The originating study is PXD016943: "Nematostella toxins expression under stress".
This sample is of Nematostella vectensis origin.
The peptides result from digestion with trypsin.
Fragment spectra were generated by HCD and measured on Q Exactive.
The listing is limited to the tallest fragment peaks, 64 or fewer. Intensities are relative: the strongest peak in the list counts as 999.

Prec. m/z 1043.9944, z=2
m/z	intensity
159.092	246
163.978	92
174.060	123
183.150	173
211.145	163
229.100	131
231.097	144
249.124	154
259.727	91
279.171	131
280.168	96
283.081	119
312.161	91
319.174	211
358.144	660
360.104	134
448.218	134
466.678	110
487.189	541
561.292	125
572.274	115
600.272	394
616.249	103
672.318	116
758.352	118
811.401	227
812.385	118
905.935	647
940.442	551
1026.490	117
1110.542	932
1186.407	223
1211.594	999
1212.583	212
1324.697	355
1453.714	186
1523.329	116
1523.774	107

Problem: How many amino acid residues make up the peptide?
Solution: Peptide length = 18 residues.

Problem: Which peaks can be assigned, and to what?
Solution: 319.174: y3; 448.218: y4; 561.292: y5; 811.401: y7; 940.442: y8; 1110.542: y10; 1211.594: y11; 1324.697: y12; 1453.714: y13; 905.935: y16++; 616.249: b5-H2O; 249.124: a2; 229.100: int. PM; 358.144: int. PME; 487.189: int. PMEE; 600.272: int. PMEEL

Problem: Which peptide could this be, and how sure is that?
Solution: EFPMEELTGIESYLESGR
Assignment confidence: 0.99
Other possibilities: none found